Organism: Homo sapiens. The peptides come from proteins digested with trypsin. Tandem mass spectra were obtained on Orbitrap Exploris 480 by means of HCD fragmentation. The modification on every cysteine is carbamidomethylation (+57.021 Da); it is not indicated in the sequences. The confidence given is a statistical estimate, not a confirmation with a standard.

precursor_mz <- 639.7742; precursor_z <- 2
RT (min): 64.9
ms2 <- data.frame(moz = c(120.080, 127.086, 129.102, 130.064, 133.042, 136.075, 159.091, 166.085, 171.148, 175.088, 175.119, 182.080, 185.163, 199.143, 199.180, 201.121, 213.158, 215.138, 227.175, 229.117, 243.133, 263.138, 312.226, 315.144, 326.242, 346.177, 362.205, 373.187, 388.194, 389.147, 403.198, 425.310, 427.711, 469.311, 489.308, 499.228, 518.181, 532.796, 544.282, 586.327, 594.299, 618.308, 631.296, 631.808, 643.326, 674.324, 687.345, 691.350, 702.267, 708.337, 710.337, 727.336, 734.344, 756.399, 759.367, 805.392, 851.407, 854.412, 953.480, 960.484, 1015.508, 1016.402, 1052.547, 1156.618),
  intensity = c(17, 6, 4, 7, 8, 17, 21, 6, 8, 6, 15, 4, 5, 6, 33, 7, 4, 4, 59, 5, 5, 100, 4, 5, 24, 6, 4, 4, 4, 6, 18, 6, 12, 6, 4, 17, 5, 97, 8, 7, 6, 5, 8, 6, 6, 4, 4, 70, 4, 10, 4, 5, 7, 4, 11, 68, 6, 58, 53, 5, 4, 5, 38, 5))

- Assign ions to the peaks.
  [(166.085, "y1 +F"), (263.138, "y2 +P"), (229.117, "b2 +VE"), (389.147, "b3 +C"), (518.181, "b4 +E"), (702.267, "b6 +PS"), (1016.402, "b8 +WQ"), (373.187, "y3-H2O"), (201.121, "a2"), (120.080, "F immonium"), (133.042, "C(cam) immonium"), (159.091, "W immonium")]

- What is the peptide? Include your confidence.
  VECEPSWQPF
How sure: secure

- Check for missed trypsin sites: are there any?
  No missed sites.

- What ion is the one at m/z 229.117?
  What appears at m/z 229.117 is b2, namely the first 2 residues (VE), charge 1+.